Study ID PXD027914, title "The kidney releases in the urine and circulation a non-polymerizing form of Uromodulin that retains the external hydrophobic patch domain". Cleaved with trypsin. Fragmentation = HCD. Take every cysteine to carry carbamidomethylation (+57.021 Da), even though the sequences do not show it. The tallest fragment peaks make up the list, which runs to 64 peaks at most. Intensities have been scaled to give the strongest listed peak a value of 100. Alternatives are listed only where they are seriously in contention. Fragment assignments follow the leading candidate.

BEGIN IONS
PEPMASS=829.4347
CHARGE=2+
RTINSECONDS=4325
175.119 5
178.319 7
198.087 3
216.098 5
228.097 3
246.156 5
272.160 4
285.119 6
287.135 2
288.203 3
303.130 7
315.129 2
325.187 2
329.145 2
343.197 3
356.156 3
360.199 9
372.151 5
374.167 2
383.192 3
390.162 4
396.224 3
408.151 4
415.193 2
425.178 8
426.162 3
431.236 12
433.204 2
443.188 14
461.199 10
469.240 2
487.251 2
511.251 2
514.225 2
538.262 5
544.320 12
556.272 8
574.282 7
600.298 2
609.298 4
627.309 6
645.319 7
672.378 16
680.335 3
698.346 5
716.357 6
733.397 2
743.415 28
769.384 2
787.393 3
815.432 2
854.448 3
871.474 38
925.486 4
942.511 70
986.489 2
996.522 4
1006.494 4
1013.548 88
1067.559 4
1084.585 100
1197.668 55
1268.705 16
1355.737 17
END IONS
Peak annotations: 175.12 [y(1)] | 198.09 [int. SQ-18] | 216.10 [int. SQ] | 246.16 [y(2)] | 272.16 [int. SAL] | 285.12 [b(3)-18] | 287.14 [int. QSA] | 303.13 [b(3)] | 343.20 [int. SALA] | 360.20 [y(3)] | 372.15 [b(4)-18] | 374.17 [int. SQSA] | 390.16 [b(4)] | 431.24 [y(4)] | 433.20 [a(5)] | 443.19 [b(5)-18] | 461.20 [b(5)] | 544.32 [y(5)] | 556.27 [b(6)-18] | 574.28 [b(6)] | 627.31 [b(7)-18] | 645.32 [b(7)] | 672.38 [y(6)] | 698.35 [b(8)-18] | 716.36 [b(8)] | 733.40 [y(15)-18^2] | 743.42 [y(7)] | 769.38 [b(9)-18] | 787.39 [b(9)] | 854.45 [y(8)-17] | 871.47 [y(8)] | 925.49 [y(9)-17] | 942.51 [y(9)] | 986.49 [b(11)] | 996.52 [y(10)-17] | 1013.55 [y(10)] | 1067.56 [y(11)-17] | 1084.59 [y(11)] | 1197.67 [y(12)] | 1268.71 [y(13)] | 1355.74 [y(14)]
Leading candidate: SSQSALAAAQAQLANAR
Confidence: 99%
Other candidates: none close
Modified residues: none
Molecular formula: C67H116N24O25
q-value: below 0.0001
Order taken from the database: S1-Q3